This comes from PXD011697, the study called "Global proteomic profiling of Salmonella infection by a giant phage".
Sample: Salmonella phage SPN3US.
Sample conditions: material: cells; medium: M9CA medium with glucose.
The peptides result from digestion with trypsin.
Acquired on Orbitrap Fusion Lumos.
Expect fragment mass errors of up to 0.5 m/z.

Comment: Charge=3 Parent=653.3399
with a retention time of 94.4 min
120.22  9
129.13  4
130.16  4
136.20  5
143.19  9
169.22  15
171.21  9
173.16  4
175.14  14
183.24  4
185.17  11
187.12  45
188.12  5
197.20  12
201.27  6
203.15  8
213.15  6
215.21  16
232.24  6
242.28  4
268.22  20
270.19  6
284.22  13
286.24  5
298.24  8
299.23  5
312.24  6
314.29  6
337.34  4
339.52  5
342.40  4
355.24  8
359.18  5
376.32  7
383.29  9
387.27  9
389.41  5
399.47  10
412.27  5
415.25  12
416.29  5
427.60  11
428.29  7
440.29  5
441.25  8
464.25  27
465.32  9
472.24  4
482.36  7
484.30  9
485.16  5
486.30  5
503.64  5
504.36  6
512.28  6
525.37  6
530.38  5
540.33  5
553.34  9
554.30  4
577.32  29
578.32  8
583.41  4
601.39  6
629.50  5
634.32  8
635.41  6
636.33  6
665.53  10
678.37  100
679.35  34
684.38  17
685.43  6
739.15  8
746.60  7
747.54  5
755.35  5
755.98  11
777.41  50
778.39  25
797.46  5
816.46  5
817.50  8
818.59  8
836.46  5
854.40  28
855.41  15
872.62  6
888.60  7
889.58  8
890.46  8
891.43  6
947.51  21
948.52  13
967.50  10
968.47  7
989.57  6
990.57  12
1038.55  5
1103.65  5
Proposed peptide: DVPVAFPDGLGLVTIC(+57.02)ER (near certain)
Elemental formula: C87H140N22O27S
Theoretical neutral mass: 1956.9979 Da
Error: -0.0 ppm
Order taken from the database: D1-V2, V4-A5, P7-L10, G11-L12, C16-E17
Fragment matches: 175.14 y1; 464.25 y3; 577.32 y4; 678.37 y5; 777.41 y6; 947.51 y8; 665.53 y12(2+); 215.21 b2; 312.24 b3; 482.36 b5; 629.50 b6; 286.24 y2-18; 187.12 a2; 284.22 a3; 383.29 a4; 739.15 y13(2+) or b15-18(2+); 120.22 immonium F; 465.32 y3 M+1; 578.32 y4 M+1; 679.35 y5 M+1; 778.39 y6 M+1; 948.52 y8 M+1